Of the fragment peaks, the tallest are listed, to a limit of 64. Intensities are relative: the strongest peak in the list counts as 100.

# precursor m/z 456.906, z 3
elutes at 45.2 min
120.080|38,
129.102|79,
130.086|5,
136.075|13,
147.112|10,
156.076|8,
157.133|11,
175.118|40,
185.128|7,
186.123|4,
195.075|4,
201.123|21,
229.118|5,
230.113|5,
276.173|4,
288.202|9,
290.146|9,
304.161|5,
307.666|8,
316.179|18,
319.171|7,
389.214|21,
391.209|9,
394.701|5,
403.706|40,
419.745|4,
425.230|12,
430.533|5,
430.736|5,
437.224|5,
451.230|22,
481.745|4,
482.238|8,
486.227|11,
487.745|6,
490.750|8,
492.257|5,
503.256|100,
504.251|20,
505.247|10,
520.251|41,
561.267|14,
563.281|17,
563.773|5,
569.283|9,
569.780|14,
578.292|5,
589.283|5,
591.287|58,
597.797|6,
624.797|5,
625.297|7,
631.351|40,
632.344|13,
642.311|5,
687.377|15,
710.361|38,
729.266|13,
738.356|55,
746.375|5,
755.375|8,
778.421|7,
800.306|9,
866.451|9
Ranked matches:
1. RYAEAFKNVDR (99%)
Modified residues: none | Cleavages seen: 8 of 10 | Residues whose order the peaks leave open: R1-A3
Matched peaks: 120.08 is Imm-F, 136.08 is Imm-Y, 175.12 is y1, 290.15 is y2, 307.67 is y5-NH3^2, 316.18 is y5^2, 389.21 is y3, 391.21 is b3, 425.23 is y7^2, 451.23 is prec-NH3^3, 481.75 is b8-H2O^2, 482.24 is b8-NH3^2, 486.23 is y4-NH3, 490.75 is b8^2, 492.26 is a4, 503.26 is y4, 520.25 is b4, 589.28 is b10-NH3^2, 591.29 is b5, 597.80 is b10^2, 631.35 is y5, 710.36 is a6, 738.36 is b6, 778.42 is y6, 866.45 is b7

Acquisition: Sample conditions: material: cell lysate; treatment: vehicle (DMSO); time: 4 h. Protease for the digest: trypsin. The instrument in this experiment was Orbitrap Fusion.